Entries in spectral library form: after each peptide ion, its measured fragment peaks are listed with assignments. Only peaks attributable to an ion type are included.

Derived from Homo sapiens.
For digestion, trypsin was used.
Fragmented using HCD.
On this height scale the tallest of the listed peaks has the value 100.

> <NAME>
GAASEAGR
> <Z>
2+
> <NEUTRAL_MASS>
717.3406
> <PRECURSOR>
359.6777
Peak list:
60.045:26 imm S
84.045:11 imm E-H2O
101.072:53 a2
102.056:9 imm E
112.087:11 imm R-NH3
129.066:47 b2
158.093:14 y1-NH3
175.120:100 y1
232.141:8 y2
303.179:21 y3
432.221:17 y4
519.254:31 y5
590.292:22 y6
Probability correct: 99%